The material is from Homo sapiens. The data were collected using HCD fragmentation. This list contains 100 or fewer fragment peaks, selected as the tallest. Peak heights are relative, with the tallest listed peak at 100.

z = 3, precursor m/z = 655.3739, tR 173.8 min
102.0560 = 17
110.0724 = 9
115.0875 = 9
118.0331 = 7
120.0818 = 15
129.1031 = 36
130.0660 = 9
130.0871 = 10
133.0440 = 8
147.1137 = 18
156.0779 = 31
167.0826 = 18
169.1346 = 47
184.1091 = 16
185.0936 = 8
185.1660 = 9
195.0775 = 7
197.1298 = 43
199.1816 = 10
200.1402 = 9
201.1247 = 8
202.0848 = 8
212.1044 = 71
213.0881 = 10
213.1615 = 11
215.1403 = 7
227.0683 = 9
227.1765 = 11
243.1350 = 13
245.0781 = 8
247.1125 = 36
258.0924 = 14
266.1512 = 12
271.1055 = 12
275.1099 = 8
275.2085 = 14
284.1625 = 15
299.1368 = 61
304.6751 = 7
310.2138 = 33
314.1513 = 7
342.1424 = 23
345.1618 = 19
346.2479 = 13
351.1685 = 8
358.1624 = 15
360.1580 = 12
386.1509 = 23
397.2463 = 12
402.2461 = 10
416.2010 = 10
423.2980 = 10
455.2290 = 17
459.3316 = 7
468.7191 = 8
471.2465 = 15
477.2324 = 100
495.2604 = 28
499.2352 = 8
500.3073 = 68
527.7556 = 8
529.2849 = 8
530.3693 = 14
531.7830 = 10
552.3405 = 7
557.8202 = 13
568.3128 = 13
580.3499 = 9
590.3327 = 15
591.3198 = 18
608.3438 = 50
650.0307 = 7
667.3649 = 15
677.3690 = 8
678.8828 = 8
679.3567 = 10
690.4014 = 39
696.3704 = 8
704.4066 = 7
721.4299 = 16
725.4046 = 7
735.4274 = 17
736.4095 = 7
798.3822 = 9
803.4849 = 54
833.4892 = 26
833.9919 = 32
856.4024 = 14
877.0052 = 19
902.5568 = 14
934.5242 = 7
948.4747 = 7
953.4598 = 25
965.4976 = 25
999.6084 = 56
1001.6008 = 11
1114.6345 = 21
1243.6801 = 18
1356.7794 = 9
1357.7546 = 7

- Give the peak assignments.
  y1: 147.1137
y2: 275.2085
y3: 346.2479
y4: 459.3316
y5: 530.3693
y6: 690.4014
y7: 803.4849
y7 2+: 402.2461
y8: 902.5568
y9: 999.6084
y9 2+: 500.3073
y10: 1114.6345
y10 2+: 557.8202
y11: 1243.6801
y12 2+: 678.8828
y13 2+: 735.4274
y15 2+: 833.4892
y16 2+: 877.0052
b2: 212.1044
b3: 299.1368
b5: 495.2604
b6: 608.3438
b7: 721.4299
b9: 965.4976
y1-H2O: 129.1031
y1-NH3: 130.0871
b2-NH3: 195.0775
b6-H2O: 590.3327
b6-NH3: 591.3198
b7-NH3: 704.4066
b9-NH3: 948.4747
a2: 184.1091
a6: 580.3499
internal-SP-H2O: 167.0826
internal-PV-CO: 169.1346
internal-SP: 185.0936
internal-VL-CO: 185.1660
internal-PV: 197.1298
internal-LL-CO: 199.1816
internal-AK: 200.1402
internal-NS: 202.0848
internal-DP: 213.0881
internal-VL: 213.1615
internal-LE-CO: 215.1403
internal-ED-H2O: 227.0683
internal-LL: 227.1765
internal-LE: 243.1350
internal-ED: 245.0781
internal-SPV-H2O: 266.1512
internal-SPV: 284.1625
internal-PVL: 310.2138
internal-LC[Carbamidomethyl]A: 345.1618
internal-LED: 358.1624
internal-SPVL: 397.2463
internal-C[Carbamidomethyl]ALA: 416.2010
internal-PVLL: 423.2980
internal-LLED: 471.2465
internal-PVLLE: 552.3405
immonium E: 102.0560
immonium C(cam): 133.0440
y15 2+ iso1: 833.9919

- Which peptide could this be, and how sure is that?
  PNSPVLLEDPVLC[Carbamidomethyl]ALAKK (secure, 99%)

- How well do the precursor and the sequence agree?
  Calculation gives m/z 655.3677, hence an error of +9.5 ppm.

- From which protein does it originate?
  Aldo-keto reductase family 1 member C1 (AKR1C1, Q04828), residues 230 to 247; it is shared, with other genes numbering 3.

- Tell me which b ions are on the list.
  b2, b3, b5, b6, b7 and b9.